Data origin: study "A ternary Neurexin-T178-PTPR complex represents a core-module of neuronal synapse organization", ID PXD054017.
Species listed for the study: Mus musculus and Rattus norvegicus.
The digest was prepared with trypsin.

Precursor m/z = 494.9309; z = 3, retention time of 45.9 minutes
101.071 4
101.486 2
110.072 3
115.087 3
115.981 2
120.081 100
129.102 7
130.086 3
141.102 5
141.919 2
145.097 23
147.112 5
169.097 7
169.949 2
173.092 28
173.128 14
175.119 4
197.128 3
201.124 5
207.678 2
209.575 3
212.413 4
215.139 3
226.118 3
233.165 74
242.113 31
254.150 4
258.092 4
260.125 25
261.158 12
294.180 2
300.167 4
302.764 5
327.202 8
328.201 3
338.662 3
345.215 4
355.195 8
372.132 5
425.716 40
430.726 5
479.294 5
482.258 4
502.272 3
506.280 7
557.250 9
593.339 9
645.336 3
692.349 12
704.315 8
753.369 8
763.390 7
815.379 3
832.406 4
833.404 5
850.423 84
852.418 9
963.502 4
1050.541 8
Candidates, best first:
#1 FITASLPC(cam)NK(cam)FK (90%)
Modified residues: carbamidomethylation on C8 and carbamidomethylation on K10; Theoretical neutral mass: 1481.7701 Da; Mass error: +0.5 ppm; Intensity explained: 80%; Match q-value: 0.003; Neutral mass: 1481.771 Da; Order taken from the database: F1-I2, T3-A4
Annotated peaks: 147.112 is y1, 294.180 is y2, 479.294 is y3, 593.339 is y4, 753.369 is y5, 850.423 is y6, 425.716 is y6^2, 963.502 is y7, 482.258 is y7^2, 1050.541 is y8, 261.158 is b2, 129.102 is y1-H2O, 130.086 is y1-NH3, 833.404 is y6-NH3, 502.272 is b5-H2O, 233.165 is a2, 145.097 is internal TA-CO, 173.092 is internal TA, 173.128 is internal SL-CO, 197.128 is internal IT-H2O, 201.124 is internal SL, 215.139 is internal IT, 242.113 is internal TAS-H2O, 258.092 is internal PC(cam), 260.125 is internal TAS, 300.167 is internal NK(cam), 372.132 is internal PC(cam)N, 557.250 is internal PC(cam)NK(cam), 704.315 is internal PC(cam)NK(cam)F, 120.081 is imm. F